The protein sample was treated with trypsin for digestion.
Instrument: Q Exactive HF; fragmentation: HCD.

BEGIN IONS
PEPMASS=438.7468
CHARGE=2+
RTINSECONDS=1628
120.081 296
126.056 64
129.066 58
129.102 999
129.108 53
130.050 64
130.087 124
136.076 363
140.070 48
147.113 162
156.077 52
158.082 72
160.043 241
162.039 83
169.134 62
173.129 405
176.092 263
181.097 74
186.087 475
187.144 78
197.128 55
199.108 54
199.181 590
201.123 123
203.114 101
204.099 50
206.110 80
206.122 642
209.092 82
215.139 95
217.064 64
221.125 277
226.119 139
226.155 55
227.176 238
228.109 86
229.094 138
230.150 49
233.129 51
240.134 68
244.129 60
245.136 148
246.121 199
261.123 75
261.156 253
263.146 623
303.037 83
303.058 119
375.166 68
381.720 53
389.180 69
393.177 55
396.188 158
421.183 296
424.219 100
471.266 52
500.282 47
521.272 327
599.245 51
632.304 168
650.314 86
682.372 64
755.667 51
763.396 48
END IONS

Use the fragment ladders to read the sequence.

The precursor, m/z 438.7468 with charge state 2+, has neutral mass 875.479 Da.

y fragments, read from the C-terminus, starting with one water and one proton (19.018):
y1 147.113: +128.095 = K
y2 261.156: +114.043 = N
y3 424.219: +163.063 = Y
y4 521.272: +97.053 = P
y5 650.314: +129.042 = E
y6 763.396: +113.082 = L/I
Remaining mass between the last y ion and MH+: 113.09 = L/I

For the matched peptide, LLEPYNK, the calculated mass is 875.475 Da. Note that the steps do not separate L from I.

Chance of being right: 0.99
Peak identities: 129.102 y1-H2O, 130.087 y1-NH3, 136.076 imm. Y, 147.113 y1, 199.181 a2, 227.176 b2, 244.129 y2-NH3, 261.156 y2, 375.166 internal-PYN, 424.219 y3, 521.272 y4, 632.304 y5-H2O, 650.314 y5, 763.396 y6